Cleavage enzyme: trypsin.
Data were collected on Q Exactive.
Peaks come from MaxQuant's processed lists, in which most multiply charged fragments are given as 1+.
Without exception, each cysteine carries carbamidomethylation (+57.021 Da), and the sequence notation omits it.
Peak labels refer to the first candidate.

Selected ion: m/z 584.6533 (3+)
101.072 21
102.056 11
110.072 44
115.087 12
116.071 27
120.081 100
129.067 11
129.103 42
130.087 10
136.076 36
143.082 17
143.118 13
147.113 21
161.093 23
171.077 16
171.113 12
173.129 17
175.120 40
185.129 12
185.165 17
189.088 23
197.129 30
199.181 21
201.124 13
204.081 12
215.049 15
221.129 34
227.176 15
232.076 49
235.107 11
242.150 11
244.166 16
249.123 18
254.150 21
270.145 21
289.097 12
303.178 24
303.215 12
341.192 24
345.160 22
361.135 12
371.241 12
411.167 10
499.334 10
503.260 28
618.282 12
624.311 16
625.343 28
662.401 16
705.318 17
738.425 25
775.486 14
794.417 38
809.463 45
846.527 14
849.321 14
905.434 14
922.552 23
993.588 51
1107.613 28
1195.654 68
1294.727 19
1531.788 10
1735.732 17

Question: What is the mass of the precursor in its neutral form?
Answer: Multiplying (m/z − 1.00728) by 3 gives a neutral mass of 1750.938 Da.

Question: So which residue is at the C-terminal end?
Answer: It is arginine (R).

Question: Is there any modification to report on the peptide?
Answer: Yes, the peptide is modified: deamidation on N7.

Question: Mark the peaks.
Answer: {"120.081": "immonium F", "1195.654": "y10", "993.588": "y8", "232.076": "b2", "175.120": "y1", "136.076": "immonium Y", "345.160": "b3", "1294.727": "y11", "662.401": "y5", "775.486": "y6", "846.527": "y7", "204.081": "a2", "371.241": "y3", "499.334": "y4"}

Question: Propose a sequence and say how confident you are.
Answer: ACLIVSN[Deamidated]FALYKPVR
Estimated confidence: 98%
Close rivals: none found

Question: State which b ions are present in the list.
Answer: b2 and b3.